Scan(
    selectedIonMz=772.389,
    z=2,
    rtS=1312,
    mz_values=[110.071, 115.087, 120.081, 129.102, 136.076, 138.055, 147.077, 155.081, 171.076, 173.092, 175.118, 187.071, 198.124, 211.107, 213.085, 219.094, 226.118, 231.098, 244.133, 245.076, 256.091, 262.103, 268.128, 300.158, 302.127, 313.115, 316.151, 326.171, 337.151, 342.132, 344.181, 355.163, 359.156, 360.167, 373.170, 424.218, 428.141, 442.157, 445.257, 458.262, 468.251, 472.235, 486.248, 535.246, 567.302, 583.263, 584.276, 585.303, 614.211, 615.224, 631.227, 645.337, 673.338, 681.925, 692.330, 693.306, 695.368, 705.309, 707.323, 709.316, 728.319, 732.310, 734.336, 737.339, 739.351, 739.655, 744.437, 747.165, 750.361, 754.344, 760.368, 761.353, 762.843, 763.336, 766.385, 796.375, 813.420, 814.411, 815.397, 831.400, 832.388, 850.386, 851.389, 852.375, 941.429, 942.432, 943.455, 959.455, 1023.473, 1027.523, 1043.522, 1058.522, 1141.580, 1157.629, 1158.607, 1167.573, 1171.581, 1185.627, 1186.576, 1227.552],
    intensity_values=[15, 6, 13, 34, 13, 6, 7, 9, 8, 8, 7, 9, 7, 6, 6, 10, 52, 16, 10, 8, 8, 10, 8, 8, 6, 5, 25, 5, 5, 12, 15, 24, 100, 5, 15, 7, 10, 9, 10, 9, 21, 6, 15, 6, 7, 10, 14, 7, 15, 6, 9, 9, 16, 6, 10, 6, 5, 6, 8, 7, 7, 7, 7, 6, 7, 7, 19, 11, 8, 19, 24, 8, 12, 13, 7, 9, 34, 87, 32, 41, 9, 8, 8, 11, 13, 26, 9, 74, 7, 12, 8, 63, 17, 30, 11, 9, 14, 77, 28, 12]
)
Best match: AATELVQASRGTPQD
Confidence in the match: confident, 99%
Molecular formula: C63H106N20O25
Matched intensity: 43%
Cleavages seen: 9 of 14
Precursor neutral mass: 1542.763 Da
Annotation: 115.087 -> a2; 226.118 -> b3-H2O; 244.133 -> b3; 245.076 -> y2-NH3; 262.103 -> y2; 326.171 -> int(TEL-H2O); 342.132 -> y3-NH3; 344.181 -> int(TEL); 355.163 -> b4-H2O; 359.156 -> y3; 373.170 -> b4; 458.262 -> a5; 468.251 -> b5-H2O; 486.248 -> b5; 673.338 -> y6; 695.368 -> b7-H2O; 760.368 -> y7; 831.400 -> y8; 941.429 -> y9-H2O; 942.432 -> y9-NH3; 959.455 -> y9; 1058.522 -> y10; 1157.629 -> a12; 1185.627 -> b12

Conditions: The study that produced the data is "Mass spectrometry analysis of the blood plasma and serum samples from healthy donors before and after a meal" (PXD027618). The specimen is from Homo sapiens. Recorded for this sample: material: blood serum; clinical group: healthy; extract: endogenous peptides (below 10 kDa ultrafiltrate, C18 desalted). No digest: the peptides were measured without adding a protease. Tandem mass spectra were obtained on Q Exactive HF.